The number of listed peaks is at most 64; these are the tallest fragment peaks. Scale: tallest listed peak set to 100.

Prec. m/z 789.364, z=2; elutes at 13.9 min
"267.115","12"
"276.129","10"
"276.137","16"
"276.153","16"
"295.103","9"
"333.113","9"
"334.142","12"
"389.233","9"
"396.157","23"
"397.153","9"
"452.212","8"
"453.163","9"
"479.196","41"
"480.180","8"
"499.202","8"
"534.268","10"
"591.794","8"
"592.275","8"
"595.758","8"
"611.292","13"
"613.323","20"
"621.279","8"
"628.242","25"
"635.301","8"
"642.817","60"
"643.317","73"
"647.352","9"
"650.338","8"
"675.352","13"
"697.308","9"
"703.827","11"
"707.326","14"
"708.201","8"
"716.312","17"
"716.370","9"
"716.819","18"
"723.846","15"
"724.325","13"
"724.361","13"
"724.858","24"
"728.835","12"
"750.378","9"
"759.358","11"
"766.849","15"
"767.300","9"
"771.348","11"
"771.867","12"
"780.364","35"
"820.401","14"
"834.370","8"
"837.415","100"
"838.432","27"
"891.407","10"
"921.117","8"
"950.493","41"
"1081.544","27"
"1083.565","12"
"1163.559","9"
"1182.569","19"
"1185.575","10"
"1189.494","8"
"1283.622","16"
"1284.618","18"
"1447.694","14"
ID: MYTTMLSHSHLEK (99%)
Modifications: none
Chemical formula: C68H108N18O21S2
Bond coverage: 11 of 12
Specificity: one end was not made by the enzyme
Residues whose order the peaks leave open: S9-H10
Ion assignments: a2 (267.115), y2 (276.153), b2 (295.103), internal TTM (334.142), y3 (389.233), b3 (396.157), b4-H2O (479.196), y10^2 (591.794), y5 (613.323), b5 (628.242), b12-H2O^2 (707.326), b12^2 (716.312), b12^2 iso1 (716.819), y12^2 (723.846), y6 (750.378), precursor-H2O^2 (780.364), y7-NH3 (820.401), y7 (837.415), y8 (950.493), y9 (1081.544), y10 (1182.569), b10 (1189.494), y11 (1283.622), y11 iso1 (1284.618)

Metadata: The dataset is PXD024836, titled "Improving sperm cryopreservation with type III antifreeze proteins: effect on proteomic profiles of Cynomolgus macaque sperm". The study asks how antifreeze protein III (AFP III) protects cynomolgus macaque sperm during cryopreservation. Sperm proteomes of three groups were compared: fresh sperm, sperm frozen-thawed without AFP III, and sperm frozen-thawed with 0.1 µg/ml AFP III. Sample conditions: organism: Macaca fascicularis; material: sperm. The digest was prepared with trypsin. The spectra were recorded on timsTOF Pro.